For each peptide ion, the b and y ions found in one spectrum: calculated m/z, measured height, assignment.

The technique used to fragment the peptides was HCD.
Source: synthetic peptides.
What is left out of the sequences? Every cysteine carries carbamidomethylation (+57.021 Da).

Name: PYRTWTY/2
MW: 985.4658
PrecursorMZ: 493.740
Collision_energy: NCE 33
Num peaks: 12
182.081 76 y1
259.640 3 b4++
261.123 4 b2
283.129 30 y2
352.679 21 b5++
403.203 10 b6++
417.224 16 b3
518.272 19 b4
704.352 50 b5
726.357 43 y5
805.399 34 b6
889.420 100 y6

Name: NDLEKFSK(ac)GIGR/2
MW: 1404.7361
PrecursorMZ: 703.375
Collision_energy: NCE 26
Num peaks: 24
175.119 7 y1
230.077 38 b2
232.140 19 y2
343.161 49 b3
345.224 2 y3
402.246 24 y4
467.777 21 y8++
472.204 33 b4
532.298 20 y9++
572.352 12 y5
588.840 95 y10++
600.299 6 b5
646.354 26 y11++
659.383 59 y6
747.367 21 b6
806.452 100 y7
834.399 8 b7
934.547 66 y8
1004.505 7 b8
1061.526 3 b9
1063.589 51 y9
1174.610 8 b10
1176.674 8 y10
1231.632 2 b11

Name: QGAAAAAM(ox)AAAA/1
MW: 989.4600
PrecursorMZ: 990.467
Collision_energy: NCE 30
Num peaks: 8
328.162 34 b4
399.199 60 b5
470.236 74 b6
541.273 31 b7
688.308 89 b8
759.345 100 b9
830.383 83 b10
901.420 34 b11

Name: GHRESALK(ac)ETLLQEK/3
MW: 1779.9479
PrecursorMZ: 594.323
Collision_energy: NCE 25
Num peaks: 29
147.113 5 y1
195.088 3 b2
276.155 6 y2
319.654 7 b6++
351.189 2 b3
366.219 3 y6++
376.196 24 b7++
404.214 10 y3
430.740 2 y7++
461.249 100 b8++
515.793 22 y8++
517.298 22 y4
525.770 57 b9++
572.335 10 y9++
576.294 29 b10++
630.382 17 y5
632.836 17 b11++
638.300 18 b6
689.378 13 b12++
731.430 40 y6
751.385 23 b7
753.407 14 b13++
793.941 11 y13++
817.928 8 b14++
860.472 59 y7
921.490 8 b8
1030.578 18 y8
1050.533 4 b9
1143.662 2 y9

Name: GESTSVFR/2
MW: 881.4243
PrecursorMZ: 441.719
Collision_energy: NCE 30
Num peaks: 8
175.119 18 y1
187.071 43 b2
274.103 5 b3
322.187 22 y2
421.256 21 y3
508.288 80 y4
609.336 27 y5
696.367 100 y6

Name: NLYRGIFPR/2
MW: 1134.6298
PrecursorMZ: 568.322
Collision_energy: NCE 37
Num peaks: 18
175.119 62 y1
228.134 44 b2
272.172 36 y2
359.206 3 b6++
373.227 8 y6++
391.198 14 b3
419.240 30 y3
454.759 15 y7++
511.301 6 y8++
532.324 13 y4
547.299 21 b4
589.346 100 y5
604.320 18 b5
717.404 45 b6
745.447 3 y6
864.473 74 b7
908.510 3 y7
961.525 12 b8

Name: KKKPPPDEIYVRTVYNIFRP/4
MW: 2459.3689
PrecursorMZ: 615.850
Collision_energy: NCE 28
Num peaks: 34
116.071 18 y1
129.102 64 b2++
257.197 11 b2
290.202 18 b5++
338.729 11 b6++
385.292 7 b3
396.242 21 b7++
419.240 21 y3
460.764 18 b8++
517.306 25 b9++
532.324 11 y4
551.323 4 b14+++
583.327 7 y9++
598.837 7 b10++
605.677 7 b15+++
632.862 25 y10++
643.691 7 b16+++
646.367 11 y5
660.351 21 y16+++
692.702 64 y17+++
714.393 100 y11++
735.400 32 y18+++
770.935 32 y12++
778.099 29 y19+++
809.430 7 y6
826.480 7 b14++
835.457 36 y13++
892.970 32 y14++
908.012 4 b15++
920.520 7 b8
941.497 32 y15++
965.033 4 b16++
990.023 11 y16++
1038.549 11 y17++

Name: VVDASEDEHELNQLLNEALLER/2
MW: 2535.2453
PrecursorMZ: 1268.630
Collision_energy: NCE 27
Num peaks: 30
175.119 46 y1
304.162 35 y2
417.246 40 y3
530.330 23 y4
601.367 35 y5
716.310 24 b7
730.409 22 y6
844.452 66 y7
846.457 16 y14++
910.979 24 y15++
957.536 59 y8
968.492 29 y16++
982.411 53 b9
1033.013 15 y17++
1070.620 36 y9
1076.529 16 y18++
1111.454 79 b10
1112.048 100 y19++
1169.562 40 y20++
1198.679 32 y10
1224.538 52 b11
1312.722 78 y11
1338.581 24 b12
1425.806 75 y12
1466.639 24 b13
1554.849 36 y13
1579.724 22 b14
1691.907 21 y14
1820.950 16 y15
1935.893 14 b17

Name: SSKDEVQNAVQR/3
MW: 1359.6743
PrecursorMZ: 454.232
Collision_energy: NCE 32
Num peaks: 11
175.071 8 b2
175.119 40 y1
303.178 43 y2
402.246 69 y3
418.193 14 b4
473.283 51 y4
547.236 68 b5
587.326 100 y5
646.304 41 b6
715.385 19 y6
774.363 10 b7

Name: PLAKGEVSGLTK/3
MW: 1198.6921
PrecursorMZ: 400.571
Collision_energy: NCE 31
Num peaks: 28
147.113 53 y1
211.144 29 b2
234.152 3 b5++
248.160 58 y2
253.153 5 y5++
282.181 14 b3
298.674 8 b6++
348.208 6 b7++
361.245 11 y3
391.724 6 b8++
410.276 9 b4
418.266 35 y4
420.235 11 b9++
459.766 61 y9++
467.298 5 b5
495.285 58 y10++
505.298 98 y5
551.827 51 y11++
596.340 17 b6
604.366 39 y6
695.409 5 b7
733.409 10 y7
782.441 3 b8
790.430 100 y8
839.462 28 b9
918.525 15 y9
952.546 4 b10
989.563 4 y10

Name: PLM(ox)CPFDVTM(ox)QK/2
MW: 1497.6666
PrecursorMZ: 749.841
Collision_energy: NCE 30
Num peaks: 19
147.113 12 y1
211.144 42 b2
275.171 6 y2
358.180 58 b3
422.207 15 y3
491.239 10 y8++
518.210 27 b4
523.254 29 y4
571.254 10 y9++
622.323 23 y5
644.772 25 y10++
701.314 6 y11++
737.350 17 y6
762.331 4 b6
877.358 17 b7
884.418 12 y7
981.471 100 y8
1141.502 46 y9
1288.537 17 y10

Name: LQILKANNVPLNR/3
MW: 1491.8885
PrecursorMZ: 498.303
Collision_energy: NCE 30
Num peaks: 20
175.119 10 y1
242.150 5 b2
250.153 10 y4++
289.162 2 y2
355.234 6 b3
402.246 4 y3
448.272 2 b8++
497.806 26 b9++
499.299 100 y4
513.296 8 y9++
569.838 7 y10++
598.367 5 y5
667.450 1 b6
690.410 11 y12++
712.410 4 y6
781.493 2 b7
826.453 5 y7
895.536 12 b8
897.490 11 y8
1025.585 3 y9

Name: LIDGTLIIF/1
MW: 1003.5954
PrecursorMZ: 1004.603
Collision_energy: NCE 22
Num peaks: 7
227.175 4 b2
279.170 4 y2
500.271 37 b5
613.356 91 b6
663.408 3 y6
726.440 100 b7
839.524 61 b8